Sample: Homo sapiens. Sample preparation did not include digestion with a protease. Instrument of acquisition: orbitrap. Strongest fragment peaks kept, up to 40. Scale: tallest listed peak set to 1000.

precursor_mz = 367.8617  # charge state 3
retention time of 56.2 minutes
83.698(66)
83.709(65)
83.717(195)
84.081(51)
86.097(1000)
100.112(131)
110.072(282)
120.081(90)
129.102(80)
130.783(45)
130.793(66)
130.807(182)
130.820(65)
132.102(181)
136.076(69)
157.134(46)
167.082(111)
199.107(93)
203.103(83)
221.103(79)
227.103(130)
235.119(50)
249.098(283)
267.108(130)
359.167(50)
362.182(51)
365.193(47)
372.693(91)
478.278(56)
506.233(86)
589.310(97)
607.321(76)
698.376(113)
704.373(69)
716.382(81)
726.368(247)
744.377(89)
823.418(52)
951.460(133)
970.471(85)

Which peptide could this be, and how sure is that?
EHINLHPEL
Confidence: 0.99
Lower-ranked matches: -

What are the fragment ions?
86.097 = immonium L/I | 110.072 = immonium H | 132.102 = y1 | 199.107 = internal PE-CO | 227.103 = internal PE | 235.119 = internal HP | 249.098 = b2-H2O | 267.108 = b2 | 362.182 = prec-NH3 3+ | 365.193 = internal HIN | 372.693 = b6 2+ | 478.278 = internal HINL | 589.310 = b5-H2O | 607.321 = b5 | 704.373 = y6-H2O | 716.382 = a6 | 726.368 = b6-H2O | 744.377 = b6 | 823.418 = b7-H2O | 970.471 = b8